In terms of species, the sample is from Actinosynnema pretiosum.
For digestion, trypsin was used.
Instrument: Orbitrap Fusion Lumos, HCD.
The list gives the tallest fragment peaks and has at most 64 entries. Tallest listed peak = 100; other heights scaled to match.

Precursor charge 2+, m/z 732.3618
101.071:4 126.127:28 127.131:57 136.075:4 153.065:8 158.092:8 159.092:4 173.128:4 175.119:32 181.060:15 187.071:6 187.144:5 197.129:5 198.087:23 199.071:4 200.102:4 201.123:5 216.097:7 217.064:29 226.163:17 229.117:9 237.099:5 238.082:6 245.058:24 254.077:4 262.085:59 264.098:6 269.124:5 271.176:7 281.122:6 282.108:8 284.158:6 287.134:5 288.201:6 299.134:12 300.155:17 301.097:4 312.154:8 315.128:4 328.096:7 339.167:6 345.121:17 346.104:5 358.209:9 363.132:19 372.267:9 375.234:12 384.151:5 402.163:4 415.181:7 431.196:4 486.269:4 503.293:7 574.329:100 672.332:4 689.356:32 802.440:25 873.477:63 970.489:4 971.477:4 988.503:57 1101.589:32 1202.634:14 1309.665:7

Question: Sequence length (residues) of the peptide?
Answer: Number of residues: 13.

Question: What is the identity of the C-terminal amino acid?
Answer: R, arginine.

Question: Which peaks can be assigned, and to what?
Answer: 175.119 is y1; 288.201 is y2; 375.234 is y3; 503.293 is y4; 574.329 is y5; 689.356 is y6; 802.440 is y7; 873.477 is y8; 988.503 is y9; 1101.589 is y10; 1202.634 is y11; 262.085 is b2; 363.132 is b3; 158.092 is y1-NH3; 271.176 is y2-NH3; 358.209 is y3-NH3; 486.269 is y4-NH3; 672.332 is y6-NH3; 970.489 is y9-H2O; 971.477 is y9-NH3; 198.087 is b2-CH4SO; 245.058 is b2-NH3; 299.134 is b3-CH4SO; 345.121 is b3-H2O; 346.104 is b3-NH3; 173.128 is int. SL-CO; 187.071 is int. DA; 200.102 is int. AQ; 201.123 is int. SL; 216.097 is int. NT; 229.117 is int. LD; 269.124 is int. AQS-H2O; 287.134 is int. AQS; 300.155 is int. LDA; 315.128 is int. DAQ; 402.163 is int. DAQS; 415.181 is int. DALD; 101.071 is Q immonium

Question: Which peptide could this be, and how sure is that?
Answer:
#1 M(+15.99)NTLDALDAQSLR (0.99)

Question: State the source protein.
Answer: Large ribosomal subunit protein bL19 (rplS, A0AA45L419), residues 1 to 13.

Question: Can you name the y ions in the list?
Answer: y1, y2, y3, y4, y5, y6, y7, y8, y9, y10 and y11.

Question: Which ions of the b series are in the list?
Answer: b2 and b3.